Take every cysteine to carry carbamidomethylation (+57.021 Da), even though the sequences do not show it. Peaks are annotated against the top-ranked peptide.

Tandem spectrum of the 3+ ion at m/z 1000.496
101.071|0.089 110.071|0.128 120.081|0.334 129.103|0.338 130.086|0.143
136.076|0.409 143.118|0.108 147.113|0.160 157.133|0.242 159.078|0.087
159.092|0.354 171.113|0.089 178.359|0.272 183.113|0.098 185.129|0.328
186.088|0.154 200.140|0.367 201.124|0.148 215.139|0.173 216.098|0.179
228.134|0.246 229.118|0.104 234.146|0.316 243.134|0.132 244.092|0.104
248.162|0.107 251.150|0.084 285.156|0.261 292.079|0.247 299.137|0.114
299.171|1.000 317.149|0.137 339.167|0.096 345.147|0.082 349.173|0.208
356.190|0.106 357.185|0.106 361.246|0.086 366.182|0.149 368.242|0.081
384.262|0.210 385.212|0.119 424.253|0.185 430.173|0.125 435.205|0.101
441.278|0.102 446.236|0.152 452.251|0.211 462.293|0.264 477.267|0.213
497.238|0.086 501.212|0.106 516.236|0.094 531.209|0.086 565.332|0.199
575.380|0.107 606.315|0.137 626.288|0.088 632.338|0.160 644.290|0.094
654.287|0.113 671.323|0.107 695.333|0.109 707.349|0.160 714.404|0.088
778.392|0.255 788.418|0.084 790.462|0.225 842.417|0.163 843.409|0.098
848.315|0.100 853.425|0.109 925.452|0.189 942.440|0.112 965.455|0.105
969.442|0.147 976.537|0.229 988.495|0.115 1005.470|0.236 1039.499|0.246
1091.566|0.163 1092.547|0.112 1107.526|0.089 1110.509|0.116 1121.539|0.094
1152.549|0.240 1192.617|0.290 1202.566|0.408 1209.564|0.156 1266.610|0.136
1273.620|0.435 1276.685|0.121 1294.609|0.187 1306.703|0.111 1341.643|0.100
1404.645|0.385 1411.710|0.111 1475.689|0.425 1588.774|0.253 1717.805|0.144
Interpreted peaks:
* 147.113 = y1
* 234.146 = y2
* 349.173 = y3
* 477.267 = y4
* 606.315 = y5
* 707.349 = y6
* 778.392 = y7
* 925.452 = y8
* 1039.499 = y9
* 1202.566 = y10
* 1273.620 = y11
* 1404.645 = y12
* 1475.689 = y13
* 1588.774 = y14
* 1717.805 = y15
* 1209.564 = y21^2
* 1294.609 = y23^2
* 185.129 = b2
* 299.171 = b3
* 1411.710 = b13
* 129.103 = y1-H2O
* 130.086 = y1-NH3
* 1107.526 = y20-H2O^2
* 452.251 = b5-NH3
* 565.332 = b6-NH3
* 1152.549 = b11-NH3
* 157.133 = a2
* 143.118 = int(IG-CO)
* 159.078 = int(AS)
* 171.113 = int(IG)
* 183.113 = int(SL-H2O)
* 186.088 = int(AN)
* 200.140 = int(NI-CO)
* 201.124 = int(SL)
* 215.139 = int(LE-CO)
* 216.098 = int(EN-CO)
* 228.134 = int(NI)
* 243.134 = int(LE)
* 244.092 = int(EN)
* 285.156 = int(NIG)
* 356.190 = int(ANIG)
* 430.173 = int(WEN)
* 501.212 = int(WENA)
* 120.081 = Imm-F
* 136.076 = Imm-Y
* 159.092 = Imm-W
Plausible peptides: {"LANIGLWENASLELAMAYNFATEKDSK": "99%"}
Backbone bonds with an ion: 19 of 26
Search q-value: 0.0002
Source protein: Maltoporin (lamB, Q56652)
Protein positions: 179-205
Taxon: Vibrio cholerae

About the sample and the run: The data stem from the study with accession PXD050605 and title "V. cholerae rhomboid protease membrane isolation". In terms of species, the sample is from Vibrio cholerae O1 biovar El Tor str. N16961. Sample details: strain: N16961; material: membrane fraction; fraction: gel band 10. The proteins had been digested by trypsin. Mass spectrometer used: Orbitrap Fusion Lumos.